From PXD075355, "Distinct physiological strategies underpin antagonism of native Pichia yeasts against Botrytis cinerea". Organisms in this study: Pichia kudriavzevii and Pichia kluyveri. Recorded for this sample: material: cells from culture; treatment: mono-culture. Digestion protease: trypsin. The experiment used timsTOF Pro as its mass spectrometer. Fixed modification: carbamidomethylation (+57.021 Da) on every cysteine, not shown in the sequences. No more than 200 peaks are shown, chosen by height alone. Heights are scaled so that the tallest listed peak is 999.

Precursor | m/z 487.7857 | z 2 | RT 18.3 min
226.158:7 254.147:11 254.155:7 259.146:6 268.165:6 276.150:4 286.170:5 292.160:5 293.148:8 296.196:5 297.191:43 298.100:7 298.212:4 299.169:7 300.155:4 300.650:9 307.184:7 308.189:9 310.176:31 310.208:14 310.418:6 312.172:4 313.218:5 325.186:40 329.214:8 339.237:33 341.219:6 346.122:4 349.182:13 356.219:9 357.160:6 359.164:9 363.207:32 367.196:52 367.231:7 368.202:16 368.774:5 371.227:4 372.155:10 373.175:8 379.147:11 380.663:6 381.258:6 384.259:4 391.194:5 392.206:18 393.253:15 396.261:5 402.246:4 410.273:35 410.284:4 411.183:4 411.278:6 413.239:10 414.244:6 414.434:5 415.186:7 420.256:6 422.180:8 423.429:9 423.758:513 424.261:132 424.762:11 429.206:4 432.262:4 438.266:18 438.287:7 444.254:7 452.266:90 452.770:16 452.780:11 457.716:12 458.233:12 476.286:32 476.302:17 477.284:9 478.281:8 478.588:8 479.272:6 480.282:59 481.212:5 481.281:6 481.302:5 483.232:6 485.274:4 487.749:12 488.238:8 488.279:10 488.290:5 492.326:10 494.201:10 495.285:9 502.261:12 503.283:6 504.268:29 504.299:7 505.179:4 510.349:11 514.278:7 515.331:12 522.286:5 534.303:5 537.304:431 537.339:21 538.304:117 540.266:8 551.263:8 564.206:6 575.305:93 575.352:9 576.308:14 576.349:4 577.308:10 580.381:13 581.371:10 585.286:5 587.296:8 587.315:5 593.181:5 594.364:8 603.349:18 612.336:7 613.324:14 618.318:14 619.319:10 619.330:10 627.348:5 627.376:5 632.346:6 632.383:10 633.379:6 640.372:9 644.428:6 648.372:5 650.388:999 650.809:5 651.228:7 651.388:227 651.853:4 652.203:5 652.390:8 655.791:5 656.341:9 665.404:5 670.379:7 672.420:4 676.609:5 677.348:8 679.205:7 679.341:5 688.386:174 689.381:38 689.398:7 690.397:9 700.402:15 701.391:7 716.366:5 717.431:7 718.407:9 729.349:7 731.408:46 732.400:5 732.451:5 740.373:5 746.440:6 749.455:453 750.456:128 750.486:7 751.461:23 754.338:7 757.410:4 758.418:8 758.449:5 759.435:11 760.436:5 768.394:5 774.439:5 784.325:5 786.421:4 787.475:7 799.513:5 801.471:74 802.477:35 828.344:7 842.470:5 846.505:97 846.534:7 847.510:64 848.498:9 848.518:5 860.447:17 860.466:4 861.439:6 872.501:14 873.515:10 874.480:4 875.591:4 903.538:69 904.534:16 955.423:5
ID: AGPVLGIGYK
Certainty: confident
Chemical formula: C46H75N11O12; Theoretical neutral mass: 973.5597 Da; Precursor error: -2.9 ppm; Bonds covered: 8 of 9; Source protein: Peptidase A1 domain-containing protein (DAPK24_012900, A0AAV5R0B1); Location: 239-248; Residues the ladder does not order: Y9-K10
Peaks accounted for: 293.15 y2-NH3, 297.19 a4, 310.18 y2, 325.19 b4, 341.22 internal LGIG, 367.20 y3, 367.23 internal GPVL, 368.20 y3 iso1, 391.19 internal GIGY, 410.27 a5, 411.28 a5 iso1, 420.26 b5-H2O, 423.76 y8++, 424.26 y8++ iso1, 424.76 y8++ iso2, 438.27 b5, 452.27 y9++, 452.77 y9++ iso1, 479.27 parent-NH3++, 480.28 y4, 481.28 y4 iso1, 495.29 b6, 537.30 y5, 537.34 internal PVLGIG, 538.30 y5 iso1, 650.39 y6, 651.39 y6 iso1, 652.39 y6 iso2, 665.40 b8, 749.46 y7, 750.46 y7 iso1, 751.46 y7 iso2, 846.51 y8, 847.51 y8 iso1, 848.52 y8 iso2, 903.54 y9, 904.53 y9 iso1